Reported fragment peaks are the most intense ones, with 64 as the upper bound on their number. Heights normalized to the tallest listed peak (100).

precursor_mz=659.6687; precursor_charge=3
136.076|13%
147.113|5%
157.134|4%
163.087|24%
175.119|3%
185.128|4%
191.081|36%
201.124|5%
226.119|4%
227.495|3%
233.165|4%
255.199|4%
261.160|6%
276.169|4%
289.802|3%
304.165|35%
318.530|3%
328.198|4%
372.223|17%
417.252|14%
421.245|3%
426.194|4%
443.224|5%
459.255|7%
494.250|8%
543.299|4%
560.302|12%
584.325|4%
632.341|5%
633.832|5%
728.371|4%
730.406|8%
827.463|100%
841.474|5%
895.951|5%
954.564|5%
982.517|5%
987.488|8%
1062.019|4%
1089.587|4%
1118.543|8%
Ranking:
#1 (+43.01)-FILSGANIMC(+57.02)PGLTSPGAK, 90%
Modified residues: carbamylation on the N-terminus and carbamidomethylation on C10
Theoretical neutral mass: 1975.9860 Da
Intensity explained: 74%
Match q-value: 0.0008
Organism: Nematostella vectensis
Order not shown by the fragments: S4-A6, N7-I8, G12-L13, P16-A18
Ions assigned: 147.113 [y1 +K]; 372.223 [y4 +PGA]; 459.255 [y5 +S]; 560.302 [y6 +T]; 730.406 [y8 +GL]; 827.463 [y9 +P]; 987.488 [y10 +C(+57.02)]; 494.250 [y10 2+]; 1118.543 [y11 +M]; 191.081 [b1 +(+43.01)-F]; 304.165 [b2 +I]; 417.252 [b3 +L]; 632.341 [b6 +SGA]; 201.124 [y2-NH3]; 728.371 [b7-H2O]; 163.087 [a1]; 276.169 [a2]; 226.119 [internal PGA]

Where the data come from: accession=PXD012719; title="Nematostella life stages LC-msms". Organism: Nematostella vectensis. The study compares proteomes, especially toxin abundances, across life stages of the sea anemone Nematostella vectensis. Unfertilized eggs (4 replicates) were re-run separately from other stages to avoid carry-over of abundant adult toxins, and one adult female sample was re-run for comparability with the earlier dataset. Peptides were produced with trypsin as the protease. MS instrument: Q Exactive. Fragments with a clear isotope pattern were recalculated as singly charged ions.